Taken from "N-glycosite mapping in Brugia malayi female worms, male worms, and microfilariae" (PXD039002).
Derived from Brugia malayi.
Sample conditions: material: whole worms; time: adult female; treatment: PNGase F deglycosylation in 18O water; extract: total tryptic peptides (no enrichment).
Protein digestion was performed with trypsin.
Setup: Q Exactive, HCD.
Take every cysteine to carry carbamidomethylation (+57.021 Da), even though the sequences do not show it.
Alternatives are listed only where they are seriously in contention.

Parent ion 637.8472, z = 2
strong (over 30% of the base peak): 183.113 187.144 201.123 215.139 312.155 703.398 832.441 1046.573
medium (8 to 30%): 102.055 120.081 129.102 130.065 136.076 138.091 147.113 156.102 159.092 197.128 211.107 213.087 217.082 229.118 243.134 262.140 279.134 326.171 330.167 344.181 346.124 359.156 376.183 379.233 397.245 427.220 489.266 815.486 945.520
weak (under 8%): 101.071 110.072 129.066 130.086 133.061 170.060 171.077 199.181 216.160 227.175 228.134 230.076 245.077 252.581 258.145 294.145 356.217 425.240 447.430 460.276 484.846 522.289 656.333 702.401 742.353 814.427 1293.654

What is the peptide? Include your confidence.
EVTIETLLNDK
Confidence in the match: 0.99
Competing matches: none

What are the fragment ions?
147.113,y1
262.140,y2
376.183,y3
489.266,y4
703.398,y6
832.441,y7
945.520,y8
1046.573,y9
229.118,b2
330.167,b3
129.102,y1-H2O
130.086,y1-NH3
359.156,y3-NH3
814.427,y7-H2O
211.107,b2-H2O
312.155,b3-H2O
425.240,b4-H2O
102.055,a1
201.123,a2
187.144,int TI-CO
197.128,int TI-H2O
199.181,int LL-CO
215.139,int TI
227.175,int LL
228.134,int LN
230.076,int ND
243.134,int IE
326.171,int TIE-H2O
344.181,int TIE

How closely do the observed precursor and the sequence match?
Since the calculated m/z is 637.8456, the error works out to +2.6 ppm.